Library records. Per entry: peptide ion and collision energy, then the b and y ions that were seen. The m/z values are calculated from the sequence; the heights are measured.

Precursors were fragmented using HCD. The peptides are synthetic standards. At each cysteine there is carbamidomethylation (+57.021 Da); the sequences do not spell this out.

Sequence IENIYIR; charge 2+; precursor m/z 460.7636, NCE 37
175.119 [5400] y1
243.134 [3101] b2
288.203 [1700] y2
357.177 [2100] b3
451.266 [4099] y3
564.350 [2400] y4
678.393 [10000] y5
807.436 [7002] y6

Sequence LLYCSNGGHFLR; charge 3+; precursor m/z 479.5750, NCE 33
175.119 [3899] y1
227.175 [3701] b2
286.669 [600] y4^2
288.203 [2100] y2
315.180 [200] y5^2
343.690 [600] y6^2
390.239 [200] b3
400.712 [1000] y7^2
435.271 [2300] y3
444.228 [2200] y8^2
524.243 [6602] y9^2
572.330 [1500] y4
605.775 [3301] y10^2
629.352 [1600] y5
662.317 [800] y11^2
686.373 [3601] y6
800.416 [3701] y7
887.448 [10000] y8
1047.479 [2900] y9
1210.542 [200] y10

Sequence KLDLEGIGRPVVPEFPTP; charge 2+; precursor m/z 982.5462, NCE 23
116.071 [300] y1
314.171 [3999] y3
357.213 [600] b3
461.239 [1300] y4
470.297 [300] b4
599.340 [1000] b5
639.382 [300] b12^2
656.361 [300] b6
687.335 [5898] y6
752.430 [900] b14^2
769.445 [1200] b7
786.403 [400] y7
825.964 [4600] b15^2
826.467 [2400] b8
874.491 [2100] b16^2
925.015 [10000] b17^2
1178.689 [300] b11
1195.647 [1000] y11
1277.758 [4700] b12
1365.753 [500] y13
1503.853 [300] b14
1650.921 [300] b15

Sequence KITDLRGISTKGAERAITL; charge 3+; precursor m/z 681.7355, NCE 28
132.102 [800] y1
233.150 [1000] y2
242.186 [1000] b2
449.279 [200] b8^2
458.261 [1200] b4
479.788 [600] y9^2
530.311 [400] y10^2
543.319 [400] b10^2
573.372 [200] y5
573.828 [200] y11^2
607.367 [3000] b11^2
635.878 [600] b12^2
702.414 [400] y6
735.917 [200] b14^2
736.931 [200] y14^2
773.452 [600] y7
793.473 [4600] y15^2
830.473 [4399] y8
849.487 [400] b16^2
850.986 [800] y16^2
897.552 [400] b8
901.510 [10000] y17^2
906.029 [800] b17^2
958.052 [4800] y18^2
958.568 [4399] y9
1085.631 [400] b10

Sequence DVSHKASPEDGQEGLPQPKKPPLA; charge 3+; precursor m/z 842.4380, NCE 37
203.139 [300] y2
215.103 [500] b2
300.192 [1700] y3
375.747 [200] y7^2
397.245 [10000] y4
439.194 [900] b4
476.230 [300] b9^2
488.303 [600] y9^2
525.340 [1100] y5
533.744 [400] b10^2
562.254 [200] b11^2
567.289 [1100] b5
626.284 [500] b12^2
638.326 [1000] b6
690.805 [200] b13^2
719.316 [400] b14^2
725.358 [1000] b7
750.487 [1899] y7
951.453 [300] b9
975.599 [600] y9
1066.480 [300] b10
1123.501 [200] b11

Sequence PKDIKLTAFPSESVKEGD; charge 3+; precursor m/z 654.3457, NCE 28
134.045 [454] y1
191.066 [227] y2
226.155 [1136] b2
320.109 [227] y3
341.182 [341] b3
398.750 [341] b7^2
434.269 [795] b8^2
448.204 [1250] y4
454.266 [682] b4
474.219 [10000] y9^2
507.803 [4319] b9^2
547.272 [454] y5
547.754 [1364] y10^2
556.329 [1023] b10^2
582.361 [341] b5
599.845 [454] b11^2
634.304 [1250] y6
664.366 [454] b12^2
695.445 [341] b6
707.882 [227] b13^2
754.386 [227] y14^2
763.347 [1023] y7
796.493 [341] b7
810.928 [341] y15^2
821.464 [114] b15^2
850.379 [2159] y8
867.530 [909] b8
868.441 [1136] y16^2
914.496 [114] b17^2
932.489 [454] y17^2
947.432 [5229] y9
1014.598 [3635] b9
1094.500 [454] y10
1165.537 [227] y11
1266.585 [114] y12

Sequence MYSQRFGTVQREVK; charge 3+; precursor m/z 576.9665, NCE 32
147.113 [1200] y1
246.181 [1100] y2
295.111 [800] b2
379.730 [200] y6^2
382.143 [100] b3
531.325 [100] y4
610.349 [300] y10^2
659.383 [500] y5
674.378 [700] y11^2
677.838 [300] b11^2
717.894 [10000] y12^2
742.359 [1200] b12^2
758.452 [200] y6
791.893 [700] b13^2
799.426 [6499] y13^2
916.521 [100] y8
1063.589 [100] y9

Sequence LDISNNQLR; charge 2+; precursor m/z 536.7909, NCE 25
175.119 [1000] y1
229.118 [3799] b2
288.203 [800] y2
342.202 [900] b3
366.193 [200] y6^2
416.262 [600] y3
422.735 [3899] y7^2
429.234 [500] b4
480.249 [300] y8^2
530.305 [1200] y4
543.277 [100] b5
644.347 [2800] y5
731.379 [10000] y6
785.379 [200] b7
844.464 [4099] y7
898.463 [100] b8
959.490 [2500] y8

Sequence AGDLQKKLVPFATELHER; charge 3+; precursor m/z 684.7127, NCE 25
129.066 [200] b2
175.119 [500] y1
244.093 [900] b3
304.162 [300] y2
357.177 [400] b4
392.701 [500] y6^2
427.758 [500] b8^2
428.220 [300] y7^2
441.220 [900] y3
477.293 [3201] b9^2
485.235 [400] b5
501.754 [300] y8^2
525.819 [600] b10^2
550.280 [10000] y9^2
554.305 [1100] y4
599.353 [900] b11^2
599.814 [700] y10^2
613.330 [200] b6
634.872 [1000] b12^2
656.356 [200] y11^2
683.347 [1000] y5
720.404 [500] y12^2
741.425 [500] b7
749.917 [600] b14^2
784.395 [1899] y6
806.459 [400] b15^2
848.481 [300] y14^2
854.509 [700] b8
855.432 [2100] y7
874.988 [200] b16^2
905.023 [100] y15^2
939.510 [200] b17^2
953.578 [3401] b9
1002.500 [900] y8
1099.553 [3201] y9
1268.736 [100] b12

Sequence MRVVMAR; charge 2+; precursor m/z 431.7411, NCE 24
175.119 [6899] y1
246.156 [500] y2
288.149 [2500] b2
366.221 [700] y6^2
377.197 [1200] y3
387.217 [500] b3
476.265 [2800] y4
486.286 [1600] b4
575.333 [10000] y5
617.326 [3899] b5
688.363 [4900] b6

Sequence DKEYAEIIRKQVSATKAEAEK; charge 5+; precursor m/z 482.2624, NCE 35
147.113 [10000] y1
187.090 [300] b3^2
244.129 [2200] b2
276.155 [1200] y2
338.187 [700] y6^2
347.193 [2000] y3
373.172 [2500] b3
388.711 [1500] y7^2
424.230 [1500] y8^2
467.746 [3401] y9^2
476.235 [1000] y4
482.607 [3601] y13^3
517.280 [800] y10^2
520.302 [5200] y14^3
536.235 [3000] b4
547.272 [3000] y5
557.997 [5000] y15^3
601.011 [3701] y16^3
607.272 [1801] b5
624.690 [1500] y17^3
645.357 [500] y12^2
675.367 [1300] y6
736.315 [900] b6
776.415 [1200] y7
779.949 [600] y14^2
836.491 [300] y15^2
847.452 [800] y8
934.484 [700] y9

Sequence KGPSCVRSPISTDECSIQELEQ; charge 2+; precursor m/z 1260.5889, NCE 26
147.076 [3501] y1
276.119 [2500] y2
389.203 [2500] y3
518.246 [3000] y4
530.239 [1000] b5
629.308 [3501] b6
646.304 [10000] y5
693.346 [1000] b13^2
785.409 [3999] b7
872.441 [3501] b8
881.398 [1000] b16^2
937.940 [3000] b17^2
946.439 [1000] y16^2
1001.970 [5498] b18^2
1006.451 [1000] y8
1066.491 [5498] b19^2
1082.578 [5498] b10
1123.033 [5498] b20^2
1135.494 [3000] y9
1187.554 [3999] b21^2
1196.541 [2000] y21^2
1385.684 [3501] b13

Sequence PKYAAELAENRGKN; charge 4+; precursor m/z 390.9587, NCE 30
131.081 [217] y2^2
133.061 [2174] y1
226.155 [1414] b2
261.156 [217] y2
266.150 [435] b5^2
294.664 [1522] y5^2
301.167 [326] y8^3
318.177 [435] y3
330.671 [870] b6^2
359.186 [2500] y6^2
389.218 [1087] b3
394.704 [10000] y7^2
451.246 [4890] y8^2
460.255 [978] b4
474.278 [326] y4
515.767 [870] y9^2
531.293 [1087] b5
544.275 [544] b10^2
588.321 [2500] y5
660.335 [1740] b6
717.364 [2391] y6
773.419 [326] b7
788.401 [3262] y7
901.485 [326] y8

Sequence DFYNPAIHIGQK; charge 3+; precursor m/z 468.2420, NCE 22
147.113 [100] y1
263.103 [2400] b2
332.193 [200] y3
383.732 [200] y7^2
426.166 [300] b3
432.259 [7202] y8^2
445.277 [200] y4
489.280 [3999] y9^2
540.209 [100] b4
570.812 [10000] y10^2
582.336 [600] y5
695.420 [600] y6
766.457 [300] y7
863.510 [2600] y8